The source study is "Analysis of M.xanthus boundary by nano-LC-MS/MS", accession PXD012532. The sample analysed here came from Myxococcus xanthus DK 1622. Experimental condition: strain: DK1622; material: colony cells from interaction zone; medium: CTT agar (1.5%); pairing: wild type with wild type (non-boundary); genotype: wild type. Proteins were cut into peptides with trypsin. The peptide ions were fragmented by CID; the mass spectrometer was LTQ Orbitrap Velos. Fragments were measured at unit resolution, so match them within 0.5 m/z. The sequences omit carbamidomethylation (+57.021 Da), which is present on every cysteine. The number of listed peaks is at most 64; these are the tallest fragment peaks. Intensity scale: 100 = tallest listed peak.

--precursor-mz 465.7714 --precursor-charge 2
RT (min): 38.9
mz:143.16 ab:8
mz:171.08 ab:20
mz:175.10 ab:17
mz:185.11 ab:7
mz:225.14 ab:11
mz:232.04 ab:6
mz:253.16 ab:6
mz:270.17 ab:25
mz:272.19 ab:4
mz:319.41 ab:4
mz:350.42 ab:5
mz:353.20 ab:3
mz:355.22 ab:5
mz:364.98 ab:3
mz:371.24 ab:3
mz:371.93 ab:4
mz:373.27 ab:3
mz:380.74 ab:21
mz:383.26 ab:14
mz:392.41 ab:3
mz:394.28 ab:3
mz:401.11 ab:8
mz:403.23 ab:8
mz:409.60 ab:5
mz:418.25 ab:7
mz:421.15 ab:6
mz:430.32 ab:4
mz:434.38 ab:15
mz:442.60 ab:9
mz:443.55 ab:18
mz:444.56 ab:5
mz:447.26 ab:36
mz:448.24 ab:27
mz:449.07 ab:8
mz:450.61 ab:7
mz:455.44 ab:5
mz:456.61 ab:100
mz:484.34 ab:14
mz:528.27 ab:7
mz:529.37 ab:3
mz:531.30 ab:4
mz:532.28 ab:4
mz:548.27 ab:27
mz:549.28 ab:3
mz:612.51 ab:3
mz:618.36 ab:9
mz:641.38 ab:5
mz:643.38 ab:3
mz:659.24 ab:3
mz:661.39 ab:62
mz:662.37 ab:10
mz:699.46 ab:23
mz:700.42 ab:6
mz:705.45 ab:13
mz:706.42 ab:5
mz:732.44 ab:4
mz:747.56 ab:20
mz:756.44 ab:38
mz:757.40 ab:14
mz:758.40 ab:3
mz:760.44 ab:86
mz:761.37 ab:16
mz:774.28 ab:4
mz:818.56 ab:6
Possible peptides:
1. AVVITGAGDK - high, 90%
Formula: C40H71N11O14
Calculated mass: 929.5182 Da
Precursor error: +10.8 ppm
Share of listed intensity explained: 60%
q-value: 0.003
Observed mass: 929.528 Da
Matched peaks: 143.16 = a2; 171.08 = b2; 270.17 = b3; 355.22 = a4; 373.27 = y4-NH3; 380.74 = y8^2; 383.26 = b4; 447.26 = y5; 456.61 = prec-H2O^2; 484.34 = b5; 531.30 = y6-NH3; 548.27 = y6; 549.28 = y6+i; 612.51 = b7; 641.38 = a8; 643.38 = y7-H2O; 661.39 = y7; 662.37 = y7+i; 756.44 = a9; 760.44 = y8; 761.37 = y8+i